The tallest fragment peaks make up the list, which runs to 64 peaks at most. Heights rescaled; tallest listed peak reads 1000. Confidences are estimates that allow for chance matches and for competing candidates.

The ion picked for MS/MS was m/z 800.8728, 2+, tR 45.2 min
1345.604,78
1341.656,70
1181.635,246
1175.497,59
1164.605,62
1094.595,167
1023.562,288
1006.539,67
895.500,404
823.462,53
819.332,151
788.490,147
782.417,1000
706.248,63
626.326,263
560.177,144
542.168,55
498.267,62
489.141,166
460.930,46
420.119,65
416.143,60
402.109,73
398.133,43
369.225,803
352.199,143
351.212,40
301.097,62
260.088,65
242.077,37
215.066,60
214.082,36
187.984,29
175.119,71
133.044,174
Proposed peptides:
#1 (+57.02)-DSC(+57.02)SAQLGVQEPPR	70%
Observed mass: 1599.731 Da
Assigned peaks: 133.044: imm. C(cam); 175.119: y1; 242.077: b2-18; 260.088: b2; 351.212: y3-18; 352.199: y3-17; 369.225: y3; 402.109: b3-18; 420.119: b3; 489.141: b4-18; 498.267: y4; 560.177: b5-18; 626.326: y5; 706.248: b6; 782.417: y7; 819.332: b7; 895.500: y8; 1006.539: y9-17; 1023.562: y9; 1094.595: y10; 1164.605: y11-17; 1181.635: y11; 1341.656: y12

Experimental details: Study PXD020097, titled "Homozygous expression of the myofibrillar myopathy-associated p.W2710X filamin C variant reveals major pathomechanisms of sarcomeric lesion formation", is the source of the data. Taxon: Mus musculus. The protease used was trypsin. Measurements were performed with Q Exactive as the instrument.